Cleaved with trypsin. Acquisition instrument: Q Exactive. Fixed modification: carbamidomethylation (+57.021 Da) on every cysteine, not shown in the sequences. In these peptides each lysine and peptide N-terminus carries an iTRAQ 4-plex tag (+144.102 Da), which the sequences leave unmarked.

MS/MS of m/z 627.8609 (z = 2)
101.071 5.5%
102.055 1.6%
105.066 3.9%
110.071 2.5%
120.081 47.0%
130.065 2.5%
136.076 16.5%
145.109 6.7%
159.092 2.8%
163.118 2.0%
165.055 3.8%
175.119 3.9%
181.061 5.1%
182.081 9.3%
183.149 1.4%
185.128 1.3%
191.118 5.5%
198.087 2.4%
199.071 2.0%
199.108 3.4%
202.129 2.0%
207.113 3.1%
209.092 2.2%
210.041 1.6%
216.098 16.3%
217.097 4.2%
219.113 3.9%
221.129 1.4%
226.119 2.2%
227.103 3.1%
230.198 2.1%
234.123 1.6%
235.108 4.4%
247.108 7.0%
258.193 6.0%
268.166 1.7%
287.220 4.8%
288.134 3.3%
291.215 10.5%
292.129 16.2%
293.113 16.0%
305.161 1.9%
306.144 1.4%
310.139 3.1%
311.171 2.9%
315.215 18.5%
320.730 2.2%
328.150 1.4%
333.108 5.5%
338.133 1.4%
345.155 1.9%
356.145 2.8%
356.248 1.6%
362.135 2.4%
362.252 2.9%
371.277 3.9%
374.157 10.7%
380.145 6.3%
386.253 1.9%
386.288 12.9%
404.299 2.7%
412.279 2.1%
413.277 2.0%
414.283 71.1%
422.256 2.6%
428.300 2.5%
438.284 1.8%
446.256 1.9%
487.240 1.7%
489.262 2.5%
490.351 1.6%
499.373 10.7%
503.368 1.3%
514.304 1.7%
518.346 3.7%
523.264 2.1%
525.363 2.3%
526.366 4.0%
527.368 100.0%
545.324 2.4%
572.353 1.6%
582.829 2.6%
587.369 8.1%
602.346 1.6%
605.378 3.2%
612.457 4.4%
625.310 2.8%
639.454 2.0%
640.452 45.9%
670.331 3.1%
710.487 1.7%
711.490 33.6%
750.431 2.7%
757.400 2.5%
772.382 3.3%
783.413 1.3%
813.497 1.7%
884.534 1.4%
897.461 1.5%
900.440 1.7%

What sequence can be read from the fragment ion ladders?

Precursor at m/z 627.8609 and 2+, hence neutral mass 1253.707 Da.

With a proton (1.007) as the starting point, the b ladder from the N-terminus reads:
b1 202.129: +201.122 = G with the terminal +144.10
b2 315.215: +113.086 = L/I
b3 414.283: +99.068 = V
b4 527.368: +113.085 = L/I
b5 640.452: +113.084 = L/I
b6 711.490: +71.038 = A
How far from the last b ion to MH+ minus water? 525.21 = a gap of unknown composition

Combined: GLVLLA<gap 525.21>. These steps give only the mass of each gap. Leu and Ile weigh the same, so both are written L.

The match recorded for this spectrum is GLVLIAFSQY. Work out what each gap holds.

525.21 Da is FSQY, whose residues add up to 525.222.
The peptide's calculated mass is 1253.714 Da.

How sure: secure, 99%
Fragment ions: 182.08 (y1+), 310.14 (y2+), 202.13 (b1+), 315.22 (b2+), 414.28 (b3+), 527.37 (b4+), 640.45 (b5+), 711.49 (b6+), 292.13 (y2-H2O+), 293.11 (y2-NH3+), 380.15 (y3-NH3+), 287.22 (a2+), 386.29 (a3+), 499.37 (a4+), 612.46 (a5+), 185.13 (internal-IA), 191.12 (internal-AF-CO), 198.09 (internal-SQ-H2O), 207.11 (internal-FS-CO), 216.10 (internal-SQ), 217.10 (internal-FS-H2O), 219.11 (internal-AF), 235.11 (internal-FS), 288.13 (internal-AFS-H2O), 306.14 (internal-AFS), 101.07 (Imm-Q), 120.08 (Imm-F), 136.08 (Imm-Y), 145.11 (intact tag)